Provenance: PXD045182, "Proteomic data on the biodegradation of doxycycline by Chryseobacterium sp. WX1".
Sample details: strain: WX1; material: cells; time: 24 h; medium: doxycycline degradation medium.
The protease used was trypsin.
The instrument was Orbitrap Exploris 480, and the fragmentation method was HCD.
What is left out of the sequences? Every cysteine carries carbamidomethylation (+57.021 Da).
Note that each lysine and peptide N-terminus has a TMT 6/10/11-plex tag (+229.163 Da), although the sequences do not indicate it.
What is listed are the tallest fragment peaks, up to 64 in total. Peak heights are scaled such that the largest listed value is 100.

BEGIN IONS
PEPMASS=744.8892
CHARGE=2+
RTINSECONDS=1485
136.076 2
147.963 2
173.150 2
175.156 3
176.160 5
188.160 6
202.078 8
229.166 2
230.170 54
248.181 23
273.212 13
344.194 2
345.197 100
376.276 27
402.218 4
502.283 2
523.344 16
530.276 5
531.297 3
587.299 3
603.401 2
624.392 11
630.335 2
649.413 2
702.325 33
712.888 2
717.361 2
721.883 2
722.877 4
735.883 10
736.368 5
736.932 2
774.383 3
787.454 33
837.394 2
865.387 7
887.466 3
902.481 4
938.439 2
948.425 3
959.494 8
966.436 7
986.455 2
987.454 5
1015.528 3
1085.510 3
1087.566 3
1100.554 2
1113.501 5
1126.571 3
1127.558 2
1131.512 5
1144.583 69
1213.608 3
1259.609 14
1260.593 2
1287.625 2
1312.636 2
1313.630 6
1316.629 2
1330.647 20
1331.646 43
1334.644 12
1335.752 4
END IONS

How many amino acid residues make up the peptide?
The peptide has 9 residues.

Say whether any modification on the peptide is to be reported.
Yes, deamidation on N1.

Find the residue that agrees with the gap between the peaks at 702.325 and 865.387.
The spacing of 163.062 matches tyrosine (Y), whose residue mass is 163.063.

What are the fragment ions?
376.276 [y1], 523.344 [y2], 624.392 [y3], 787.454 [y4], 902.481 [y5], 959.494 [y6], 1087.566 [y7], 1144.583 [y8], 345.197 [b1], 402.218 [b2], 530.276 [b3], 587.299 [b4], 702.325 [b5], 865.387 [b6], 966.436 [b7], 1113.501 [b8], 1126.571 [y8-18], 1127.558 [y8-17], 948.425 [b7-18], 502.283 [a3], 837.394 [a6], 938.439 [a7], 1085.510 [a8], 735.883 [precursor-18^2+], 136.076 [immonium Y], 230.170 [whole tag]

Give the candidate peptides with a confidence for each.
#1 N[Deamidated]GQGDYTFK (prob. 99%)

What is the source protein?
UDP-N-acetylglucosamine 1-carboxyvinyltransferase (murA, A0A411DK22, Chryseobacterium indologenes), residues 68 to 76.